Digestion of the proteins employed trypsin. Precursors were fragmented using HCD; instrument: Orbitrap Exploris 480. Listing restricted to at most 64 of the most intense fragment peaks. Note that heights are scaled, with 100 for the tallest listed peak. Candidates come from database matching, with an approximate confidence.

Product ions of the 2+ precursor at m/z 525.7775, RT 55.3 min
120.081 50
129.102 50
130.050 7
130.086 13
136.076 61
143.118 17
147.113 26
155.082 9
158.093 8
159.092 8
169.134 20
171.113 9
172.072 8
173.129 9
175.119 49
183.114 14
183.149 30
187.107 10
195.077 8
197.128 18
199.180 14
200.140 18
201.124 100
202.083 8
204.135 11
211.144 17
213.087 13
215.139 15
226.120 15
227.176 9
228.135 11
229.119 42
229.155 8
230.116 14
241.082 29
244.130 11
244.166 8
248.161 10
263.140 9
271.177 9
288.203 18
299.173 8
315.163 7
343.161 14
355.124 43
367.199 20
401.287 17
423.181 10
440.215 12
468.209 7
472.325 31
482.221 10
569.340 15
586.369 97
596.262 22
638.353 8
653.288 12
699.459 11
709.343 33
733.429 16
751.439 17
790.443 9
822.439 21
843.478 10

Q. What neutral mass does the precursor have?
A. M = (m/z − 1.00728) × 2 = 1049.540 Da.

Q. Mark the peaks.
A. 201.124 = a2, 136.076 = immonium Y, 129.102 = y1-H2O, 229.119 = b2, 709.343 = y6, 147.113 = y1, 596.262 = y5, 822.439 = y7, 367.199 = y3, 569.340 = b5, 343.161 = int(LND), 130.086 = y1-NH3, 204.135 = y2, 187.107 = y2-NH3, 482.221 = y4

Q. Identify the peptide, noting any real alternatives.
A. DLILNDYGK
Est. probability: 99%

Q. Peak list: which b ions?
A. b2 and b5.

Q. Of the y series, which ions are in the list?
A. y1, y2, y3, y4, y5, y6 and y7.